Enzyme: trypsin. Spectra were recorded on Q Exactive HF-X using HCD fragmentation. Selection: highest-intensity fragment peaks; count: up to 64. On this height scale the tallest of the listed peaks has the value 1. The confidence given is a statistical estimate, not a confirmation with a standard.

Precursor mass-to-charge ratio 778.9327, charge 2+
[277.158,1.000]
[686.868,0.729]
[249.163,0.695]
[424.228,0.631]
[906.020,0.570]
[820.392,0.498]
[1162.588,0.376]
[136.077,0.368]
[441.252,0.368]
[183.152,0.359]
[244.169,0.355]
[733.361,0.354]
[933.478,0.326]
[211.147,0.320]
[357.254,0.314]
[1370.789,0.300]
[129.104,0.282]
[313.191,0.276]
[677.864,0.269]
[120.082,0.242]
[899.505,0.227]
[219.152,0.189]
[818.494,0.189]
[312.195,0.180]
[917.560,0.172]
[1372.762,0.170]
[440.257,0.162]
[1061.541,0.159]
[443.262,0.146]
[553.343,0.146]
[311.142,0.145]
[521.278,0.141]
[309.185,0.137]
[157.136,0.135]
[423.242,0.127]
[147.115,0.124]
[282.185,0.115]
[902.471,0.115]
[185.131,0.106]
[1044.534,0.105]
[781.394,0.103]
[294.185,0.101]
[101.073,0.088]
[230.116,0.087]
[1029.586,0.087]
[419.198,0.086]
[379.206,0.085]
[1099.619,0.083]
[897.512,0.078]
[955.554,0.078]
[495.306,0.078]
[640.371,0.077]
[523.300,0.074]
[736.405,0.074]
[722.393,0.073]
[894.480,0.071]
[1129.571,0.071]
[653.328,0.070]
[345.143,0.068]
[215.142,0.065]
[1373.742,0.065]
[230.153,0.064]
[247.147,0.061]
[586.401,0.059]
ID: IAPLTQLSPDNYPK [near certain]
Mods: none | Theoretical neutral mass: 1555.8246 Da | Bond coverage: 11 of 13 | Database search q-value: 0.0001 | Observed mass: 1555.851 Da | Order not fixed by the main ion series: P9-D10, N11-Y12
Peak identities:
[277.158,1.000] unassigned
[686.868,0.729] y12^2
[249.163,0.695] unassigned
[424.228,0.631] unassigned
[906.020,0.570] unassigned
[820.392,0.498] y7
[1162.588,0.376] y10
[136.077,0.368] immonium Y
[441.252,0.368] unassigned
[183.152,0.359] unassigned
[244.169,0.355] y2
[733.361,0.354] y6
[933.478,0.326] y8
[211.147,0.320] unassigned
[357.254,0.314] unassigned
[1370.789,0.300] unassigned
[129.104,0.282] y1-H2O
[313.191,0.276] unassigned
[677.864,0.269] y12-H2O^2
[120.082,0.242] unassigned
[899.505,0.227] unassigned
[219.152,0.189] unassigned
[818.494,0.189] unassigned
[312.195,0.180] internal-PLT
[917.560,0.172] unassigned
[1372.762,0.170] unassigned
[440.257,0.162] internal-PLTQ
[1061.541,0.159] y9
[443.262,0.146] unassigned
[553.343,0.146] internal-PLTQL
[311.142,0.145] unassigned
[521.278,0.141] y4
[309.185,0.137] unassigned
[157.136,0.135] a2
[423.242,0.127] unassigned
[147.115,0.124] y1
[282.185,0.115] b3
[902.471,0.115] unassigned
[185.131,0.106] b2
[1044.534,0.105] unassigned
[781.394,0.103] unassigned
[294.185,0.101] internal-PLT-H2O
[101.073,0.088] immonium Q
[230.116,0.087] unassigned
[1029.586,0.087] unassigned
[419.198,0.086] unassigned
[379.206,0.085] unassigned
[1099.619,0.083] unassigned
[897.512,0.078] unassigned
[955.554,0.078] unassigned
[495.306,0.078] unassigned
[640.371,0.077] internal-PLTQLS
[523.300,0.074] unassigned
[736.405,0.074] unassigned
[722.393,0.073] y13^2
[894.480,0.071] unassigned
[1129.571,0.071] unassigned
[653.328,0.070] unassigned
[345.143,0.068] unassigned
[215.142,0.065] unassigned
[1373.742,0.065] unassigned
[230.153,0.064] unassigned
[247.147,0.061] unassigned
[586.401,0.059] unassigned
Likely interfering peptide: IYFVPSKQPDQIVTMTKPLK, 3+, precursor 778.45. Ions: 277.158 is b2 | 357.254 is y3 | 424.228 is b3 | 523.300 is b4 | 586.401 is y5 | 818.494 is y7 | 917.560 is y8 | 1370.789 is y12